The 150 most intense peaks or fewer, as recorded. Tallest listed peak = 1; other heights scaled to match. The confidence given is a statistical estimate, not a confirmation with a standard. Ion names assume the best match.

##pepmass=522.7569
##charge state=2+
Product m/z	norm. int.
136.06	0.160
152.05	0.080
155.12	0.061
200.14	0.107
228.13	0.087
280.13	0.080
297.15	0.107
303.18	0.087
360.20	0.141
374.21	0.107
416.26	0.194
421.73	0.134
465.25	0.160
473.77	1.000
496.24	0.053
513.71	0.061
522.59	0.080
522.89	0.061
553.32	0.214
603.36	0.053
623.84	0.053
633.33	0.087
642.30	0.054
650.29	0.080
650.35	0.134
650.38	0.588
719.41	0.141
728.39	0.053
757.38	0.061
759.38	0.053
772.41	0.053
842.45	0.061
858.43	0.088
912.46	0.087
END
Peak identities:
ion	m/z
y2	303.18
y3	416.26
y4	553.32
y5	650.38
b2	228.13
y6-H3PO4²⁺	360.20
y7-H2O	912.46
b7-H3PO4	772.41
a2	200.14
precursor-H3PO4²⁺	473.77
Likeliest peptide: NIS[+79.9663]PHLQR - 99%
PTMs: phosphorylation on S3
Bonds covered: 5 of 7
From protein: UPF0227 protein YcfP (ycfP, P0A8E3)
Position in protein: 165-172

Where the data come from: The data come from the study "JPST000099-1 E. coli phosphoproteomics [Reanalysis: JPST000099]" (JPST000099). Species sampled: Escherichia coli. Recorded for this sample: extract: phosphopeptide enrichment. Digestion was done with trypsin. MS used: TripleTOF 5600.